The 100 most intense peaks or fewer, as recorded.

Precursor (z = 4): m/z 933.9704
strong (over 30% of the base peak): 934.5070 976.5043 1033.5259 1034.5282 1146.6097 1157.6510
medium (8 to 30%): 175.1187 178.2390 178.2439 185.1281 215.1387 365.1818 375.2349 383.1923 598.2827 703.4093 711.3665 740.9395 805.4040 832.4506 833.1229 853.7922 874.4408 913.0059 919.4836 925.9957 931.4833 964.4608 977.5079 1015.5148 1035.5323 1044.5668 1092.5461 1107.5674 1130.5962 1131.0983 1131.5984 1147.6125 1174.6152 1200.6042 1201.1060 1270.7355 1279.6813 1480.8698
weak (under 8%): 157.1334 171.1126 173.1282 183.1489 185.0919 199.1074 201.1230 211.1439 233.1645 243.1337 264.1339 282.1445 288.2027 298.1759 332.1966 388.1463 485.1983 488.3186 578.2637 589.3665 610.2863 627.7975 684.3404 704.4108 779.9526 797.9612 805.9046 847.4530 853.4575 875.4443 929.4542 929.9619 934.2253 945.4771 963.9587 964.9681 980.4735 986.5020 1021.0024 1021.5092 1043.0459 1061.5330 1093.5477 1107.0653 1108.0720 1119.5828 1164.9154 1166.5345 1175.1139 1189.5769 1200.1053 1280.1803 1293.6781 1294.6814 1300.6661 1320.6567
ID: LAFYDLQEADLDKEFQLPTTTFIGGSENTLSLR, probability 0.99
Modified residues: none | Share of listed intensity explained: 36% | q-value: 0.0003 | Protein's organism: Homo sapiens | Precursor neutral mass: 3731.852 Da
Fragment matches: 175.12: y1 +R, 288.20: y2 +L, 375.23: y3 +S, 488.32: y4 +L, 589.37: y5 +T, 703.41: y6 +N, 832.45: y7 +E, 919.48: y8 +S, 976.50: y9 +G, 1033.53: y10 +G, 1146.61: y11 +I, 1293.68: y12 +F, 185.13: b2 +LA, 332.20: b3 +F, 610.29: b5 +YD, 980.47: b8 +LQE, 1166.53: b10 +AD, 963.96: b16++, 1015.51: y10-H2O, 157.13: a2, 388.15: internal GSEN, 704.41: y6 13C, 977.51: y9 13C, 1034.53: y10 13C, 1035.53: y10 13C2, 1147.61: y11 13C, 1294.68: y12 13C

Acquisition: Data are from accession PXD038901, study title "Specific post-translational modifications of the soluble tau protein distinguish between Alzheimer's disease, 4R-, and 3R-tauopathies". Organism(s): Homo sapiens. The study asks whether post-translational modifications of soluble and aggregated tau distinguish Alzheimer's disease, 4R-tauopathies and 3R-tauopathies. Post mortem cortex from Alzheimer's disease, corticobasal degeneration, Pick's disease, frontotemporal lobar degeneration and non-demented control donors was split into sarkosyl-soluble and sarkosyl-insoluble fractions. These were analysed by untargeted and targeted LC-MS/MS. Conditions of this sample: material: post mortem brain cortex. Peptides were generated by digestion with trypsin. Precursors were fragmented using HCD; instrument: Orbitrap Fusion Lumos.